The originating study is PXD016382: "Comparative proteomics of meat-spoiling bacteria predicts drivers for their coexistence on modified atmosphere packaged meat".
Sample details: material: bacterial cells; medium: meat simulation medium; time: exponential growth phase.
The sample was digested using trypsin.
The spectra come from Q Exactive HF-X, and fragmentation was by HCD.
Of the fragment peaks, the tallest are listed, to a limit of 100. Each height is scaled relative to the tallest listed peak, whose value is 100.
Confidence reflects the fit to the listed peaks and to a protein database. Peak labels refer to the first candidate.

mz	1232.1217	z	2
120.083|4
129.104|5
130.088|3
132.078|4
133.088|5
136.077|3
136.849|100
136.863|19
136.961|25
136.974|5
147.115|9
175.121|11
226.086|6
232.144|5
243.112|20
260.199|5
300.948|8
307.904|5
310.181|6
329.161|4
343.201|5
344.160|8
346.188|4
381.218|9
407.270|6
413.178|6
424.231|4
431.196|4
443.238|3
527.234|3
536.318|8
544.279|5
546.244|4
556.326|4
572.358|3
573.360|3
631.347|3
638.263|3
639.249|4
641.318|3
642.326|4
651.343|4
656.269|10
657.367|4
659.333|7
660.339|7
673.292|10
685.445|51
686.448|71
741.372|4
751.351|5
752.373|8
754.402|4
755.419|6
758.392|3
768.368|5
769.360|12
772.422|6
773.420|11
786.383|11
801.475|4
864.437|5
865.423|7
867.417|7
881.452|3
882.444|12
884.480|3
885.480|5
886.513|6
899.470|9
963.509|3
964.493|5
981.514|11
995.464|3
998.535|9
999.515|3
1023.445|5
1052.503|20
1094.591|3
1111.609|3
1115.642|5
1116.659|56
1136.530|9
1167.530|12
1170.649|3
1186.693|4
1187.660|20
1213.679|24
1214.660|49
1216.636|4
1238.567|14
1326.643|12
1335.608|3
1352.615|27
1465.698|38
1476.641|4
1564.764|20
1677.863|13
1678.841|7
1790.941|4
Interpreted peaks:
147.12 y1
260.20 y2
407.27 y3
536.32 y4
651.34 y5
867.42 y7
1052.50 y9
1167.53 y10
1238.57 y11
1352.62 y12
1465.70 y13
1564.76 y14
1677.86 y15
1790.94 y16
243.11 b2
344.16 b3
431.20 b4
673.29 b6
786.38 b7
899.47 b8
998.54 b9
1111.61 b10
129.10 y1-H2O
130.09 y1-NH3
226.09 b2-NH3
413.18 b4-H2O
527.23 b5-H2O
656.27 b6-NH3
768.37 b7-H2O
769.36 b7-NH3
881.45 b8-H2O
882.44 b8-NH3
981.51 b9-NH3
1094.59 b10-NH3
758.39 a7
120.08 imm(F)
Peptide call: NQTSNQLLVLNADGQDTDEFIK
Posterior probability: 99%
Precursor mass error: +14.7 ppm | Intensity explained: 34% | Cleavages seen: 17 of 21 | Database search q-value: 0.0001 | Source protein: UDP-N-acetylmuramoylalanine--D-glutamate ligase (murD, A0ABP2AZR2) | Protein positions: 212-233